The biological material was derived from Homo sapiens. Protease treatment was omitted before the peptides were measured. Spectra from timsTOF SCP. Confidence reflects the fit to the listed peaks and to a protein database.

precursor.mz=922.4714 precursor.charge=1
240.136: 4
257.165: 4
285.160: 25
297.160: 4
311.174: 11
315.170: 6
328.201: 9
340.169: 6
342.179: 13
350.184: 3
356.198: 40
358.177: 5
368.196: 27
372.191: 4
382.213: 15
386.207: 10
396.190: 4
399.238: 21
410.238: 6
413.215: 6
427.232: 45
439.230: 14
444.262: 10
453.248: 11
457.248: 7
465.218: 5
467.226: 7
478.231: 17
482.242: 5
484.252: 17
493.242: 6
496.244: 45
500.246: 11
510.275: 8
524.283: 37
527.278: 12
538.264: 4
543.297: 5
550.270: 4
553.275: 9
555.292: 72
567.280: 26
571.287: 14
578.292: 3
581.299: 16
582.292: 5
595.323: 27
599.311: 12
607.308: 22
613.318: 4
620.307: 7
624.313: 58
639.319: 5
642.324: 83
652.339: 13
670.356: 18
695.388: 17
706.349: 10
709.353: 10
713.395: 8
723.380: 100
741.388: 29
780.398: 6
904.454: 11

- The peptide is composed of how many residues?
  Length: 10 residues.

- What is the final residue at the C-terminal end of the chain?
  Residue: tyrosine (Y).

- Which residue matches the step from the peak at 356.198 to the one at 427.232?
  Observed 71.034, residue mass 71.037, matched to alanine (A).

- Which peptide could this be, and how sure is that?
  AAAAAAQSVY (confidence 0.99)

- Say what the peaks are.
  b9-H2O at 723.380; b8 at 642.324; b7 at 555.292; b8-H2O at 624.313; b6 at 427.232; y4 at 496.244; b5 at 356.198; b9 at 741.388; y5 at 567.280; b4 at 285.160; a6 at 399.238; y4-H2O at 478.231; internal AAAQ at 342.179; precursor-H2O at 904.454; internal AQSV at 386.207; y7 at 709.353; a5 at 328.201; a9 at 713.395; y6-H2O at 620.307; internal QSV at 315.170; y8 at 780.398; internal AAQS at 358.177; a4 at 257.165; internal QSV-H2O at 297.160; b7-NH3 at 538.264

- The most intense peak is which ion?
  m/z 723.380 represents b9-H2O, namely the first 9 residues (AAAAAAQSV), charge 1+ after loss of water.

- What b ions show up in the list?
  b4, b5, b6, b7, b8 and b9.

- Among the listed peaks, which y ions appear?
  y4, y5, y7 and y8.